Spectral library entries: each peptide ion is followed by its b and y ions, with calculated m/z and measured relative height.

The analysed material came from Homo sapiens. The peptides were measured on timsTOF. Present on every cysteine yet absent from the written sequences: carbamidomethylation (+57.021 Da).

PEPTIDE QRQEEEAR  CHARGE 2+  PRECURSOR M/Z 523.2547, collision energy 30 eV
246.16 999 y2
375.20 964 y3
504.24 740 y4
633.28 846 y5
671.31 658 b5
761.34 129 y6
800.35 917 b6
871.39 799 b7

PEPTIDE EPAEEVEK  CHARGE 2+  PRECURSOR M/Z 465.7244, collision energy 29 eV
276.16 779 y2
427.18 614 b4
504.27 488 y4
556.22 999 b5
633.31 370 y5
655.29 598 b6
801.40 464 y7

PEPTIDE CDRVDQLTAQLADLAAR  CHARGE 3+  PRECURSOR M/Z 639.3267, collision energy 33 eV
387.66 930 b6 2+
430.28 344 y4
494.73 448 b8 2+
531.23 500 b4
545.30 930 y5
594.28 723 b10 2+
616.34 861 y6
646.26 810 b5
650.82 999 b11 2+
729.43 904 y7
774.32 327 b6
857.48 913 y8
887.40 224 b7
928.52 362 y9
988.45 319 b8
1059.49 508 b9
1187.55 301 b10

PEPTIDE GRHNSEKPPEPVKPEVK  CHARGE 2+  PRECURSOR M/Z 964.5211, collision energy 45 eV
465.23 999 b4
472.28 909 y4
681.31 449 b6
796.49 449 y7
809.40 730 b7
1119.64 988 y10
1132.55 932 b10
1456.77 292 b13

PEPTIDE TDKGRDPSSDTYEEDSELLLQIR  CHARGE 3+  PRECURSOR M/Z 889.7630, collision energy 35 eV
416.26 370 y3
529.35 910 y4
530.24 999 b10 2+
580.76 784 b11 2+
642.43 377 y5
662.29 437 b12 2+
673.33 348 b6
726.82 540 b13 2+
754.39 555 y12 2+
755.51 355 y6
791.34 607 b14 2+
848.85 429 b15 2+
884.56 266 y7
892.37 451 b16 2+
971.59 370 y8
997.98 725 y17 2+
1013.43 429 b18 2+
1059.47 340 b10
1069.97 481 b19 2+
1160.52 185 b11
1162.06 562 y20 2+
1215.66 562 y10
1247.08 422 b22 2+